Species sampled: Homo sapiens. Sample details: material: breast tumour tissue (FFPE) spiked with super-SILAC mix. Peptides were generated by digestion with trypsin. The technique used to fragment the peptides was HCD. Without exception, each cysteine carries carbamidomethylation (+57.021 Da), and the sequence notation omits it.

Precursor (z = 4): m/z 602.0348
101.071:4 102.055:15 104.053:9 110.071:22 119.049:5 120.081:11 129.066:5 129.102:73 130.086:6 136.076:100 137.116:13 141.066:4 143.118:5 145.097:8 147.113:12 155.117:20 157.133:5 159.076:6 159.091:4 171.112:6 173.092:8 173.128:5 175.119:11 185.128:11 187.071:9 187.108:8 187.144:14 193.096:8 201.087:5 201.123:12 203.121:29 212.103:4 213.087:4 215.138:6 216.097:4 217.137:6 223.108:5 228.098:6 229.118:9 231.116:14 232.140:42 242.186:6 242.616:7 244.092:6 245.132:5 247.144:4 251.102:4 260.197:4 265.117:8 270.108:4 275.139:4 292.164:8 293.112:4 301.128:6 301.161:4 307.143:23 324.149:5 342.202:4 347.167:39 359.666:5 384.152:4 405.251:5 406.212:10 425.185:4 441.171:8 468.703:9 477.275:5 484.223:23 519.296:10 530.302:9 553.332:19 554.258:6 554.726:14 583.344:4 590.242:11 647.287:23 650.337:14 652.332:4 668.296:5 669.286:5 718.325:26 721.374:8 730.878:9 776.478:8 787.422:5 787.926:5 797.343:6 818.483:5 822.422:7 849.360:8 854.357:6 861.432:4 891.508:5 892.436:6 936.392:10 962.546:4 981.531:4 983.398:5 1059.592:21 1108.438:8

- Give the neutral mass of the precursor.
  M = (m/z − 1.00728) × 4 = 2404.110 Da.

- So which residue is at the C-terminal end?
  Arginine (R)

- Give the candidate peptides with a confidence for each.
  YKLKVEGYSGTAGDSMAYHN(deam)GR
Estimated confidence: very high, 98%
Not ruled out: -

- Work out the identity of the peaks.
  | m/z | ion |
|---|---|
| 175.119 | y1+ |
| 232.140 | y2+ |
| 347.167 | y3+ |
| 484.223 | y4+ |
| 242.616 | y4++ |
| 647.287 | y5+ |
| 324.149 | y5++ |
| 718.325 | y6+ |
| 359.666 | y6++ |
| 849.360 | y7+ |
| 425.185 | y7++ |
| 936.392 | y8+ |
| 468.703 | y8++ |
| 1108.438 | y10+ |
| 554.726 | y10++ |
| 590.242 | y11++ |
| 669.286 | y13++ |
| 292.164 | b2+ |
| 405.251 | b3+ |
| 818.483 | b7+ |
| 981.531 | b8+ |
| 275.139 | b2-NH3+ |
| 244.092 | int(AGD) |
| 102.055 | E immonium |
| 104.053 | M immonium |
| 110.071 | H immonium |
| 136.076 | Y immonium |